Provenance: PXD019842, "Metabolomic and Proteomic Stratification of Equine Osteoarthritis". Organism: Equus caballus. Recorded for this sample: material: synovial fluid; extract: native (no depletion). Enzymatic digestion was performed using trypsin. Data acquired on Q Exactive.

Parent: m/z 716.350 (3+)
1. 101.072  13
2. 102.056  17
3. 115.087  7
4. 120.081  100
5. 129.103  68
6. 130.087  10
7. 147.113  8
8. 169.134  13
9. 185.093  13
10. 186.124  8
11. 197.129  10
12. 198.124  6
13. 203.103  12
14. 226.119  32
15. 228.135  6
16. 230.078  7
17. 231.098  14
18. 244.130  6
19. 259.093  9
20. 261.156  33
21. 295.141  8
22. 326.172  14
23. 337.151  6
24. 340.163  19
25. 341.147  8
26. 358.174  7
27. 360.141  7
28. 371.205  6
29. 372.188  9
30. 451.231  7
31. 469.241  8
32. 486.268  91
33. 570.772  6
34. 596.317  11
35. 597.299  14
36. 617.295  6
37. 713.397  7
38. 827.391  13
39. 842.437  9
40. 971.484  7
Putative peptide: [Carbamidomethyl]-DGKPVESGFTTEEVQPQNK
Probability: 0.70
Measured neutral mass: 2146.028 Da
Marked peaks:
101.072 → imm. Q
102.056 → imm. E
120.081 → imm. F
129.103 → y1-18
130.087 → y1-17
147.113 → y1
169.134 → internal-PV-28
185.093 → internal-TT-18
186.124 → internal-GK
197.129 → internal-PV
198.124 → internal-QP-28
203.103 → internal-TT
226.119 → internal-QP
228.135 → internal-VQ
230.078 → b2
231.098 → internal-TE
244.130 → y2-17
259.093 → internal-EE
261.156 → y2
326.172 → internal-PVE
340.163 → b3-18
341.147 → b3-17
358.174 → b3
360.141 → internal-TEE
371.205 → y3-18
372.188 → y3-17
469.241 → y4-17
486.268 → y4
597.299 → y5-17
617.295 → internal-PVESGF
713.397 → y6
827.391 → b8
842.437 → y7
971.484 → y8